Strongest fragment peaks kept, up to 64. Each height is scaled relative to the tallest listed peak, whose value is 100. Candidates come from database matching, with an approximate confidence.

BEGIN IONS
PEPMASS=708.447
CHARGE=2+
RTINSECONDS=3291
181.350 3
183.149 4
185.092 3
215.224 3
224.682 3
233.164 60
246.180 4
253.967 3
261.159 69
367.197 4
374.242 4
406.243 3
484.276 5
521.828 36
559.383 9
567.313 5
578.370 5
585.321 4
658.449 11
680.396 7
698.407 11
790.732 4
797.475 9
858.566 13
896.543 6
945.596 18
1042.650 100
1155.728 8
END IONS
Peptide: FIIPSSLVTLVVK
Confidence in the match: high
Other possibilities: -
Modifications: none
Monoisotopic mass: 1414.8799 Da
Backbone bonds with an ion: 7 of 12
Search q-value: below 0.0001
Organism: Chaetomium thermophilum
Measured neutral mass: 1414.879 Da
Residues the ladder does not order: F1-I2, S6-L7, T9-V11, V12-K13
Fragment matches:
1042.650 → y10
261.159 → b2
233.164 → a2
521.828 → y10++
945.596 → y9
858.566 → y8
658.449 → y6
559.383 → y5
1155.728 → y11
578.370 → y11++
484.276 → internal-PSSLV
374.242 → b3
246.180 → y2
585.321 → internal-PSSLVT
185.092 → internal-PS

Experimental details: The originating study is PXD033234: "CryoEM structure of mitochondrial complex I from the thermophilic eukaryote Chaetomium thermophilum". Sample from Thermochaetoides thermophila. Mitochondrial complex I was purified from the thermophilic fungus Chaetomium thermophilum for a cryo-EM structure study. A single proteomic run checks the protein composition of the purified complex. The protein sample was treated with trypsin for digestion. Fragmentation by HCD; spectra measured on Orbitrap Fusion Lumos.